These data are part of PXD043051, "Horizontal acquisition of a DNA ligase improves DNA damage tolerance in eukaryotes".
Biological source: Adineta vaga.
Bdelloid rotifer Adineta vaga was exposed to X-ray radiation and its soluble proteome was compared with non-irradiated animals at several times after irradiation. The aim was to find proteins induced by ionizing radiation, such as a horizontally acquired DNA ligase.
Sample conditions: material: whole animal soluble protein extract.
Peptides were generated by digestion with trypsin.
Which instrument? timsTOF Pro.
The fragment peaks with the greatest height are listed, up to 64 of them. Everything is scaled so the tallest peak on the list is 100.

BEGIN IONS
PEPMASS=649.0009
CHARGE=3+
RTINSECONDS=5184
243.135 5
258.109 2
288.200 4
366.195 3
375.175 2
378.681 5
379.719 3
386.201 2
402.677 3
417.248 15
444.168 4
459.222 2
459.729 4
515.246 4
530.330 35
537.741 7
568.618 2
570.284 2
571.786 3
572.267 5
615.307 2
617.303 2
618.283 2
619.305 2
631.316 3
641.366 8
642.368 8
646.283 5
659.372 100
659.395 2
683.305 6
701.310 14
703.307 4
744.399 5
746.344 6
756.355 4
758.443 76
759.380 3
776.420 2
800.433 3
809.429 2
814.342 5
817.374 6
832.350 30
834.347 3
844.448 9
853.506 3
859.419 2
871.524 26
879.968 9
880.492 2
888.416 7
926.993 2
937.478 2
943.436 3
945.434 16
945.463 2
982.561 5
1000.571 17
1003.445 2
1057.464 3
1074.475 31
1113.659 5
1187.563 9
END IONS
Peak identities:
| m/z | ion |
|---|---|
| 288.200 | y2 +LR |
| 417.248 | y3 +E |
| 530.330 | y4 +L |
| 659.372 | y5 +E |
| 758.443 | y6 +V |
| 379.719 | y6^2 |
| 871.524 | y7 +L |
| 1000.571 | y8 +E |
| 1113.659 | y9 +L |
| 844.448 | y14^2 |
| 879.968 | y15^2 +A |
| 937.478 | y16^2 +D |
| 258.109 | b3 +ADA |
| 444.168 | b5 +AD |
| 572.267 | b6 +K |
| 701.310 | b7 +E |
| 832.350 | b8 +M |
| 945.434 | b9 +L |
| 1074.475 | b10 +E |
| 537.741 | b10^2 |
| 1187.563 | b11 +L |
| 641.366 | y5-H2O |
| 853.506 | y7-H2O |
| 982.561 | y8-H2O |
| 683.305 | b7-H2O |
| 814.342 | b8-H2O |
| 243.135 | internal LE |
| 386.201 | internal AADK |
Match: ADAADKEMLELVELELR [0.99]
Modifications: none; Monoisotopic mass: 1943.9874 Da; Measured neutral mass: 1943.981 Da; Order not shown by the fragments: A4-D5, L16-R17